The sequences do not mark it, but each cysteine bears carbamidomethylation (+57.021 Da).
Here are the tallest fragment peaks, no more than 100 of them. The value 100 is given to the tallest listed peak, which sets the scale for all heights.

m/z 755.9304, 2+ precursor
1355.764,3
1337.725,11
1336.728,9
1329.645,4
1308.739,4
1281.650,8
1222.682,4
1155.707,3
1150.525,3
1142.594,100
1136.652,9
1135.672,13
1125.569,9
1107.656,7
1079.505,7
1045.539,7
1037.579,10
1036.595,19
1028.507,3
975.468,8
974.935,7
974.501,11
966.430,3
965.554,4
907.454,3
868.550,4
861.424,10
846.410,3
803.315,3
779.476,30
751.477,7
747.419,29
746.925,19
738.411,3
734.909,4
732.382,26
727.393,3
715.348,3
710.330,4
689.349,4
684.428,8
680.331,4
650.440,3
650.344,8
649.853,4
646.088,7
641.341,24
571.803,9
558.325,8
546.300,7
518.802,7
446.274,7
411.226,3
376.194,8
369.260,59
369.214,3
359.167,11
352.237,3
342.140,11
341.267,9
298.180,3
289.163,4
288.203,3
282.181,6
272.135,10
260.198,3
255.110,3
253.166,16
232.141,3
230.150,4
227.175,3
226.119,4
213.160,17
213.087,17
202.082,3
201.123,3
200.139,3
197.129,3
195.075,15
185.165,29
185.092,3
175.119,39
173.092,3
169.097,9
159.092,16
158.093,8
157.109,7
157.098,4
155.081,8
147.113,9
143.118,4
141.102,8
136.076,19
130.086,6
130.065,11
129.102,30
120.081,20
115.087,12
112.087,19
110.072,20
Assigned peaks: 112.087: imm. R-NH3 | 141.102: int. PA-CO | 157.109: y1-H2O | 158.093: y1-NH3 | 159.092: imm. W | 169.097: int. PA | 175.119: y1 | 185.165: a2 | 202.082: int. SN | 213.160: b2 | 272.135: y2-NH3 | 282.181: int. PAL | 289.163: y2 | 341.267: a3 | 352.237: b3-NH3 | 359.167: y3-NH3 | 369.260: b3 | 376.194: y3 | 411.226: int. PALE | 518.802: b9^2+ | 546.300: y5 | 571.803: y10^2+ | 641.341: y11-NH3^2+ | 649.853: y11^2+ | 650.440: b6 | 715.348: y6-NH3 | 732.382: y6 | 746.925: precursor-H2O^2+ | 747.419: precursor-NH3^2+ | 779.476: b7 | 861.424: y7 | 965.554: b8 | 974.501: y8 | 1028.507: y9-NH3 | 1036.595: b9 | 1045.539: y9 | 1125.569: y10-NH3 | 1135.672: b10 | 1142.594: y10 | 1222.682: b11 | 1281.650: y11-NH3 | 1308.739: a12 | 1336.728: b12 | 1337.725: b12 13C
Sequences that fit:
* VLRPALEWAVSNR (prob. 99%)
PTMs: none
Elemental formula: C68H111N21O18
Monoisotopic mass: 1509.8416 Da
Intensity explained: 62%

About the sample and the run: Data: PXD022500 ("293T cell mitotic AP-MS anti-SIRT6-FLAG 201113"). Sampled organism(s): Homo sapiens. Sample details: strain: HEK293T; material: cells; treatment: paclitaxel (mitotic arrest); time: mitosis; medium: DMEM with 10% fetal bovine serum; extract: anti-FLAG immunoprecipitation, in-gel digest. The protease here was trypsin. Peptides were fragmented with HCD and the spectra were recorded on Q Exactive HF.